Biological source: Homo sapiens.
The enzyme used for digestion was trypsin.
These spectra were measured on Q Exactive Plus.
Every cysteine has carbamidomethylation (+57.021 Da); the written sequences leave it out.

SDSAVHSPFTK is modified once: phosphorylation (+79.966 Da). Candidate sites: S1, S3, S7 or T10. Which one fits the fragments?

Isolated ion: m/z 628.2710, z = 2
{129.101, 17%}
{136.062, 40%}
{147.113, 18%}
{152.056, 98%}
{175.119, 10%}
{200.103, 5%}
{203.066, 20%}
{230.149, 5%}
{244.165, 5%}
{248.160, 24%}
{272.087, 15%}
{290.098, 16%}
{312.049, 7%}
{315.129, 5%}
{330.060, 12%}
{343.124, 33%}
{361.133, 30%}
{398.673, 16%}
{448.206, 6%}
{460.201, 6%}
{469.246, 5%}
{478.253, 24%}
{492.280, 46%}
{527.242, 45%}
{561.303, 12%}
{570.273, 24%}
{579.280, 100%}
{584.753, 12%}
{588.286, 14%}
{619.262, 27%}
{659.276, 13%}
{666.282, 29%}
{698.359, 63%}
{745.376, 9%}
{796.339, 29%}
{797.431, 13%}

Judged by y2 at 248.160 and y4 at 492.280, the fit is to S7 and not to T10. The ions b4 at 361.133, y6++ at 398.673 and y6 at 796.339 fit S7 and not S3. There is a fit between b4 at 361.133, y9++ at 527.242 and y6 at 796.339 and S7, and none between b4 at 361.133, y9++ at 527.242 and y6 at 796.339 and S1. The site is S7: SDSAVHS[+79.9663]PFTK.

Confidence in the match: 0.99
Peak annotations:
147.11	y1
248.16	y2
492.28	y4
659.28	y5
796.34	y6
398.67	y6++
448.21	y7++
527.24	y9++
584.75	y10++
203.07	b2
290.10	b3
361.13	b4
460.20	b5
129.10	y1-H2O
230.15	y2-H2O
561.30	y5-H3PO4
698.36	y6-H3PO4
797.43	y7-H3PO4
478.25	y9-H3PO4++
272.09	b3-H2O
343.12	b4-H2O
666.28	b7-H3PO4
579.28	parent-H3PO4++
619.26	parent-H2O++